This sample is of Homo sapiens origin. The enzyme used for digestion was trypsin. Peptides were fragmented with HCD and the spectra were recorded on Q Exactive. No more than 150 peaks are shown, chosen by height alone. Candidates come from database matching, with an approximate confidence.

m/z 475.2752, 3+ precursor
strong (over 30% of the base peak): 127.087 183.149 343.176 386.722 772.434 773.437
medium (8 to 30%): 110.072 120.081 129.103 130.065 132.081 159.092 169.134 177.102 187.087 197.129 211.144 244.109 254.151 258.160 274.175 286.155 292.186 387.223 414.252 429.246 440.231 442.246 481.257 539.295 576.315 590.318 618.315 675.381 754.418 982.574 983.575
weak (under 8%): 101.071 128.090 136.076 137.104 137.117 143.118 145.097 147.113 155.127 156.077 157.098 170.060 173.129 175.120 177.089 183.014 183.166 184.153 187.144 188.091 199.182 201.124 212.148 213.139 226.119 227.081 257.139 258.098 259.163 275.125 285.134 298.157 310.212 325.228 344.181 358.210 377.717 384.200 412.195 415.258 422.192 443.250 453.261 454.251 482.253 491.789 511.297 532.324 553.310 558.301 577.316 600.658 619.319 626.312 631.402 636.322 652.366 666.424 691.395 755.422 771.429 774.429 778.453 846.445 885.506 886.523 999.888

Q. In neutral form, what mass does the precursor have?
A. (m/z − 1.00728) × 3 = 1422.804 Da.

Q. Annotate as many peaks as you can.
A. 155.127: y1 +K(+8), 292.186: y2 +H, 429.246: y3 +H, 576.315: y4 +F, 675.381: y5 +V, 772.434: y6 +P, 386.722: y6(2+), 982.574: y8 +PI, 491.789: y8(2+), 286.155: b2 +VW, 343.176: b3 +G, 442.246: b4 +V, 539.295: b5 +P, 137.117: y1-18, 274.175: y2-18, 558.301: y4-18, 258.160: a2, 414.252: a4, 129.103: GV-28 internal, 157.098: GV internal, 169.134: VP-28 internal, 183.149: PI-28 internal, 197.129: VP internal, 211.144: PI internal, 244.109: WG internal, 254.151: GVP internal, 257.139: FH-28 internal, 275.125: HH internal, 285.134: FH internal, 310.212: VPI internal, 384.200: VFH internal, 422.192: FHH internal, 440.231: WGVP internal, 481.257: PVFH internal, 618.315: PVFHH internal, 691.395: PIPVFH internal, 110.072: immonium H, 120.081: immonium F, 159.092: immonium W, 184.153: PI-28 internal 13C, 212.148: PI internal 13C, 259.163: a2 13C, 344.181: b3 13C, 387.223: y6(2+) 13C, 415.258: a4 13C, 443.250: b4 13C, 577.316: y4 13C, 619.319: PVFHH internal 13C, 773.437: y6 13C, 983.575: y8 13C

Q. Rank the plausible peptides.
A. VWGVPIPVFHHK(+8) - 0.99

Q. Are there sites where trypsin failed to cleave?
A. There are none.

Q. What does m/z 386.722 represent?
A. The peak at m/z 386.722 is y6(2+): the last 6 residues (PVFHHK), charge 2+.

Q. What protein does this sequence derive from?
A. Isoleucine--tRNA ligase, mitochondrial (IARS2, Q9NSE4), residues 527 to 538.

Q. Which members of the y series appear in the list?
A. y1, y2, y3, y4, y5, y6 and y8.